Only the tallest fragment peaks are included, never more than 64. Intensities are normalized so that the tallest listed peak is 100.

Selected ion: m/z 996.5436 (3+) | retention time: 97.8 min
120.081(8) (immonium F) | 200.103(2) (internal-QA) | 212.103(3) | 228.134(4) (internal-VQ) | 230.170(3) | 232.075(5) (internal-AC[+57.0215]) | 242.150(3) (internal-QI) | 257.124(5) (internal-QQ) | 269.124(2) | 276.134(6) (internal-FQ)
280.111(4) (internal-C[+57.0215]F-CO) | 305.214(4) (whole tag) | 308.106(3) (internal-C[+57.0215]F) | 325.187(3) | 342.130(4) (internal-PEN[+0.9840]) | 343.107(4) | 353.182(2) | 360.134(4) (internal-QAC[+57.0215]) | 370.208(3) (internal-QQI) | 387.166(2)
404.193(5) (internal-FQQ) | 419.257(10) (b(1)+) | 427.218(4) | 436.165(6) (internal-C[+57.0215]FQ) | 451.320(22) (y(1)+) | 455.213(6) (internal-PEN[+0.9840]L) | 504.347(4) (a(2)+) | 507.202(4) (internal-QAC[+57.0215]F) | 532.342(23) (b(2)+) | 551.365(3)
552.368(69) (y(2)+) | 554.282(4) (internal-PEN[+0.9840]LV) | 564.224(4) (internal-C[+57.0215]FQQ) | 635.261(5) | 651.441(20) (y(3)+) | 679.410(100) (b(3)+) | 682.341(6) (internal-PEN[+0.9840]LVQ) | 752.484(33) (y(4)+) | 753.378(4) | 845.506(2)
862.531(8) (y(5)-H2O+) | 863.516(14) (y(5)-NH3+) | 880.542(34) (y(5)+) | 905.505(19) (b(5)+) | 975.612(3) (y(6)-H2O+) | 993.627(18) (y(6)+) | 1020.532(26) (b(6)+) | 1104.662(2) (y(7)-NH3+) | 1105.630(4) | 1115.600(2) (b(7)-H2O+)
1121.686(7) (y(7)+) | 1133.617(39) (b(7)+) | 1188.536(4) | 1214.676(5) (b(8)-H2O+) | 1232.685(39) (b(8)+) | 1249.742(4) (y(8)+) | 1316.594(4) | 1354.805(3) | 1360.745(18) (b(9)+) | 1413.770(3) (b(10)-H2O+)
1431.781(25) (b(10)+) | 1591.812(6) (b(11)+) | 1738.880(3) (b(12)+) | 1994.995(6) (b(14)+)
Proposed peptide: [+304.2071]-NLFPEN[+0.9840]LVQAC[+57.0215]FQQIQTVTK[+304.2071], probability 99%
Intensity explained: 93%
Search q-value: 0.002
Order not fixed by the main ion series: P4-E5

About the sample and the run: Biological source: Rattus norvegicus. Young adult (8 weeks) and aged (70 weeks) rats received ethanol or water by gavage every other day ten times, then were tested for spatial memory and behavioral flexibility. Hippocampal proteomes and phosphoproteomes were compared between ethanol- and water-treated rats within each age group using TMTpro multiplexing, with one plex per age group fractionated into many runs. Conditions of this sample: material: hippocampus; time: aged (70 weeks old at start); tmt mix: ethanol gavage and water gavage rats; fraction: 12. Proteolysis was carried out with trypsin. Spectrometer: Q Exactive HF.